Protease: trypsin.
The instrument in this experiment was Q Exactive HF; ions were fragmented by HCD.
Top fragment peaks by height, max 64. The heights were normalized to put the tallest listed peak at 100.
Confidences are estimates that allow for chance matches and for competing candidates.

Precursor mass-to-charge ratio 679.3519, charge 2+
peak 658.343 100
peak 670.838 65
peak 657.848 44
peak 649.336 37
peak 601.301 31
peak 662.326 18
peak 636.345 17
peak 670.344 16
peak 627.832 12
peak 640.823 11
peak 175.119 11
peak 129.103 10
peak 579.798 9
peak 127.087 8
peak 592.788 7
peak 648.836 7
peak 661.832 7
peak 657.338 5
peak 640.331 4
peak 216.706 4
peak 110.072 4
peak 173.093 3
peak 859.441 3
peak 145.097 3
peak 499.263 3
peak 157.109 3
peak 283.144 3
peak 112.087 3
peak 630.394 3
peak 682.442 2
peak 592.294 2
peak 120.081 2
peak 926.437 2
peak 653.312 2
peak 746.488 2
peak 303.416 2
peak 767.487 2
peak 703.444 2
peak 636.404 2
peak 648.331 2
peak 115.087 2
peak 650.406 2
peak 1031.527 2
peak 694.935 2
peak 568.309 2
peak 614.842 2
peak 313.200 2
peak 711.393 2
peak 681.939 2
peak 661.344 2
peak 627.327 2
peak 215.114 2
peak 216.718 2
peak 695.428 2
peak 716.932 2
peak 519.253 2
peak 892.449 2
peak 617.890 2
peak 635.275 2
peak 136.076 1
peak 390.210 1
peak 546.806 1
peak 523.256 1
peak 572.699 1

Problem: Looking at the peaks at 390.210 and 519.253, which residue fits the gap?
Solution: Subtraction gives 129.043, which matches the residue mass of glutamate (E) (129.043).

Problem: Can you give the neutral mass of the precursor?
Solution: That works out to 1356.689 Da: (m/z − 1.00728) × 2.

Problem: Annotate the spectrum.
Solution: y1 +R = 175.119 | y4 +GTG = 390.210 | y5 +E = 519.253 | y8 +PSR = 859.441 | y10²⁺ +GE = 523.256 | y11²⁺ +R = 601.301 | b2 +[Carbamyl]-LR = 313.200 | b4 +GE = 499.263 | b11²⁺ = 592.294 | y1-H2O = 157.109 | y2-NH3 = 215.114 | y6-H2O = 657.338 | y11-NH3²⁺ = 592.788 | a1 = 129.103 | parent-H2O²⁺ = 670.344 | parent-NH3²⁺ = 670.838 | imm R-NH3 = 112.087

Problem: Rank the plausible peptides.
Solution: [Carbamyl]-LRGEPSREGTGR
Confidence: 0.85
Alternative assignments: none in contention

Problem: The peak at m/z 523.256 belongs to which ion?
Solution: The signal at m/z 523.256 is annotated y10²⁺: the last 10 residues (GEPSREGTGR), charge 2+.